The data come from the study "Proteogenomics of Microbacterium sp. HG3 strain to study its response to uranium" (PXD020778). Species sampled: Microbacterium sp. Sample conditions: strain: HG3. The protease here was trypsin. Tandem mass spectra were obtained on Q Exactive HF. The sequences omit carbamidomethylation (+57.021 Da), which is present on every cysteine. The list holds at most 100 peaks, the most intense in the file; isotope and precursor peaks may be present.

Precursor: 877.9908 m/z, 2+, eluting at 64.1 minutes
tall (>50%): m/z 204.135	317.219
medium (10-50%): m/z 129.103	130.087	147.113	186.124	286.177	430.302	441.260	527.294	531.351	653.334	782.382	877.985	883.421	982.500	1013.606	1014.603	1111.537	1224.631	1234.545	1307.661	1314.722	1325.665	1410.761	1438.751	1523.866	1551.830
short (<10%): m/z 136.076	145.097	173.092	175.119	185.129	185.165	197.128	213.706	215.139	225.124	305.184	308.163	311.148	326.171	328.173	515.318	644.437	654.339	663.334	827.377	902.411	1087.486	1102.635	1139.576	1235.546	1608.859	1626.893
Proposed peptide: NGRIPDETVELTLIGK
Probability correct: 99%
Modified residues: none | Chemical formula: C76H131N21O26 | Theoretical neutral mass: 1753.9574 Da | Explained intensity: 78% | Cleavages seen: 12 of 15 | Measured neutral mass: 1753.967 Da
Annotated peaks: 147.113 = y1 | 204.135 = y2 | 317.219 = y3 | 430.302 = y4 | 531.351 = y5 | 644.437 = y6 | 1102.635 = y10 | 1314.722 = y12 | 328.173 = b3 | 441.260 = b4 | 653.334 = b6 | 782.382 = b7 | 883.421 = b8 | 982.500 = b9 | 1111.537 = b10 | 1224.631 = b11 | 1325.665 = b12 | 663.334 = b12++ | 1438.751 = b13 | 1551.830 = b14 | 1608.859 = b15 | 129.103 = y1-H2O | 130.087 = y1-NH3 | 186.124 = y2-H2O | 1410.761 = y13-NH3 | 311.148 = b3-NH3 | 1307.661 = b12-H2O | 877.985 = parent++ | 197.128 = internal-LT-H2O | 215.139 = internal-LT | 326.171 = internal-IPD | 654.339 = b6 isotope